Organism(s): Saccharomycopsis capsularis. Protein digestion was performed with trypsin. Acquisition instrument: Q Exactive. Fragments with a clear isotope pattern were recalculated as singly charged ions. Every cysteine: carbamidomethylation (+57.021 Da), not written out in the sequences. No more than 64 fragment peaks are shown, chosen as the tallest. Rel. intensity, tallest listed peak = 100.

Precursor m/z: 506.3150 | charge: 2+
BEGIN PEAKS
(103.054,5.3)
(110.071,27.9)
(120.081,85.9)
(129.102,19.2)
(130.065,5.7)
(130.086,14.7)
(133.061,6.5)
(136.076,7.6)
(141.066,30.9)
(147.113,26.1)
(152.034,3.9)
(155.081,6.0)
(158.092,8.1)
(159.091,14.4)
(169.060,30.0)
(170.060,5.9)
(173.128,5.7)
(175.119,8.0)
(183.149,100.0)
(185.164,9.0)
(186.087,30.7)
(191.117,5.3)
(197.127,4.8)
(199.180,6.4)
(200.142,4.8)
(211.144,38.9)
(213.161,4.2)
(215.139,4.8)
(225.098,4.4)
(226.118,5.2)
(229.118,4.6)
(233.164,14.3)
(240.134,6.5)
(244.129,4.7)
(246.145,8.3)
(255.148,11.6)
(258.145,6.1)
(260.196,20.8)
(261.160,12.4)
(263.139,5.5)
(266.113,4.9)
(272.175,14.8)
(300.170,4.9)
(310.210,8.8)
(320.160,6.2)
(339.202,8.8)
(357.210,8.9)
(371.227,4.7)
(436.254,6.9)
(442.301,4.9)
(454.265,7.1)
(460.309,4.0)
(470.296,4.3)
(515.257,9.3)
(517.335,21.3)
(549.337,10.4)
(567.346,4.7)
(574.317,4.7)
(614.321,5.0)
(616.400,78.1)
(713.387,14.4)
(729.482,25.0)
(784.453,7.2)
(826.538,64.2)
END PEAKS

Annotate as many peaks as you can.
- y(1)-H2O, 129.102
- y(1)-NH3, 130.086
- y(1), 147.113
- a(2), 158.092
- b(2)-NH3, 169.060
- b(2), 186.087
- internal VGS-H2O, 226.118
- internal GSI-H2O, 240.134
- internal VGS, 244.129
- a(3), 255.148
- internal GSI, 258.145
- y(2), 260.196
- b(3)-NH3, 266.113
- internal PIV, 310.210
- internal IVGS, 357.210
- internal GSII, 371.227
- y(4)-H2O, 442.301
- internal PIVGS, 454.265
- y(4), 460.309
- y(5), 517.335
- internal PIVGSI, 567.346
- y(6), 616.400
- y(7), 729.482
- y(8), 826.538

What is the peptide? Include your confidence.
ANPIVGSIIK (prob. 0.99)

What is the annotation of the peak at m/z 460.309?
The peak at m/z 460.309 belongs to y(4), i.e. the last 4 residues (SIIK), charge 1+.